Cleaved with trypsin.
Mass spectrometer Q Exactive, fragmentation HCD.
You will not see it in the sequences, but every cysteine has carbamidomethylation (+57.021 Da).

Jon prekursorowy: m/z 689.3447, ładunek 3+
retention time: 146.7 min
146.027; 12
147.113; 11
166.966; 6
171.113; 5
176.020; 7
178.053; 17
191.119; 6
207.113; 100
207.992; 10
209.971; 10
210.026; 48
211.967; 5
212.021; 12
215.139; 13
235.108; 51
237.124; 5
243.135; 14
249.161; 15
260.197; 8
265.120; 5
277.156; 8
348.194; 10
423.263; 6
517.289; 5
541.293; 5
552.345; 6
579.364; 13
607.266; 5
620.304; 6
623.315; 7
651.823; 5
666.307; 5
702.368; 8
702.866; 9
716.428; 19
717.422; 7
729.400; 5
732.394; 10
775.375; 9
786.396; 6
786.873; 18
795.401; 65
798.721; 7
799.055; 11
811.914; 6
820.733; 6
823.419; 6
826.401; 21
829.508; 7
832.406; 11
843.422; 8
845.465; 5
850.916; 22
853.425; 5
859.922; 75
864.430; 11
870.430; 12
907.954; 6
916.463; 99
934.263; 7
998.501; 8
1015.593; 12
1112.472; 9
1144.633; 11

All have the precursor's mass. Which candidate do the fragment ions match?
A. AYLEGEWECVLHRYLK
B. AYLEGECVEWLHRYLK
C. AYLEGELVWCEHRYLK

Answer: B

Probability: 0.99
Assignments:
a(2) 207.113
y(14)(2+) 916.463
y(13)(2+) 859.922
y(12)(2+) 795.401
b(2) 235.108
y(13)-H2O(2+) 850.916
y(5) 716.428
internal YL-CO 249.161
internal LE 243.135
y(4) 579.364
internal LE-CO 215.139
y(7) 1015.593
y(1) 147.113
y(8) 1144.633
b(3) 348.194
y(10)(2+) M+1 702.866
y(10)(2+) 702.368
y(2) 260.197
internal YL 277.156
y(6) 829.508
y(12)-H2O(2+) 786.396
y(14)-NH3(2+) 907.954
y(3) 423.263